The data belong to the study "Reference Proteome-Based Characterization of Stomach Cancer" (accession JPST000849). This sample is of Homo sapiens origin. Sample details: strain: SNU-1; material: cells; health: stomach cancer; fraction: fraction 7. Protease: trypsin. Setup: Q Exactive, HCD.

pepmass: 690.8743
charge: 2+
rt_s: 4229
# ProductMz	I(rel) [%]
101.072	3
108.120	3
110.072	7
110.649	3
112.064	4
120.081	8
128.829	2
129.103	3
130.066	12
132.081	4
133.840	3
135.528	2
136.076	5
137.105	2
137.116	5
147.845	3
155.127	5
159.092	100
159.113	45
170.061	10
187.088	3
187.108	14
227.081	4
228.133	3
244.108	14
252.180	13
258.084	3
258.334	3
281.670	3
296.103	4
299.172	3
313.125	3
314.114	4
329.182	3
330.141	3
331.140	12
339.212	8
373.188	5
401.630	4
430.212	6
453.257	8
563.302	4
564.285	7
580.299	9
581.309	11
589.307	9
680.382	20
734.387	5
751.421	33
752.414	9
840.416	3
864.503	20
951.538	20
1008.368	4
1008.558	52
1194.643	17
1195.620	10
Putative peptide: SVWGSLAVQNSPK[Label:13C(6)15N(2)]
Match probability: 99%
Mods: a heavy SILAC label on K13 | Theoretical neutral mass: 1379.7289 Da | Precursor error: +3.8 ppm | Intensity explained: 77% | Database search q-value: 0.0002 | Protein match: Negative elongation factor E (NELFE, P18615) | Protein positions: 343-355 | Organism: Homo sapiens | Precursor neutral mass: 1379.734 Da | Order not shown by the fragments: S1-V2
Peak labels:
y1 +K[Label:13C(6)15N(2)] 155.13
y2 +P 252.18
y3 +S 339.21
y4 +N 453.26
y5 +Q 581.31
y6 +V 680.38
y7 +A 751.42
y8 +L 864.50
y9 +S 951.54
y10 +G 1008.56
y11 +W 1194.64
b2 +SV 187.11
b3 +W 373.19
b4 +G 430.21
y1-H2O 137.12
y5-H2O 563.30
y5-NH3 564.29
y7-NH3 734.39
y11-NH3++ 589.31
a2 159.11
internal VQ 228.13
internal WG 244.11
internal AVQ 299.17
internal GSLA 329.18
internal QNS 330.14
internal WGS 331.14
imm(Q) 101.07
imm(W) 159.09